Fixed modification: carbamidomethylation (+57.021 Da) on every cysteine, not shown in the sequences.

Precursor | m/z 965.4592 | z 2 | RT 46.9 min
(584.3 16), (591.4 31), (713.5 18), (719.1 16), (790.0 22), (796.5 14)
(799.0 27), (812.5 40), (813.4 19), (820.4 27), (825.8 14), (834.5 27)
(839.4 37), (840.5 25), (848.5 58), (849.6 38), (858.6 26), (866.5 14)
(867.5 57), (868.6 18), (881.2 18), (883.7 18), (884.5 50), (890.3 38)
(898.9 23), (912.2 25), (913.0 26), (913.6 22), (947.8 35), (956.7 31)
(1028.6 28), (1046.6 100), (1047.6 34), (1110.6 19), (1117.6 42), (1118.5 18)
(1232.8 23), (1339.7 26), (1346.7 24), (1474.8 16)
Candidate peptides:
- VDLQQNDAPETQKEVTD (0.99)
Modifications: none
Error: +3.9 ppm
Cleavages seen: 9 of 16
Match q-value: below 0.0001
Source protein: DNA-directed RNA polymerase subunit beta (rpoB, A6QEJ4)
Taxon: Staphylococcus aureus
Neutral mass: 1928.904 Da
Interpreted peaks: b5 (584.3); y5 (591.4); b7-NH3 (796.5); b14++ (799.0); b7 (813.4); y7 (820.4); b15++ (848.5); y15++ (858.6); b8-H2O (866.5); b8 (884.5); parent-H2O++ (956.7); y9-H2O (1028.6); y9 (1046.6); y9 isotope (1047.6); b10 (1110.6); y10 (1117.6); y10 isotope (1118.5); b12 (1339.7); y12 (1346.7); y13 (1474.8)

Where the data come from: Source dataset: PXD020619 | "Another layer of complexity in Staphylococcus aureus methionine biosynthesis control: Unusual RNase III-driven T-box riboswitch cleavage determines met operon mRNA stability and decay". The biological source of the sample is Staphylococcus aureus subsp. aureus str. Newman. The sample: strain: Newman; material: cells; medium: chemically defined medium without methionine; treatment: methionine addition after methionine deprivation; dose: 10 mM methionine; time: 240 min after methionine addition; method: Orbitrap Elite, label-free. Proteins were cut into peptides with trypsin. These are CID spectra. Expect fragment mass errors of up to 0.5 m/z.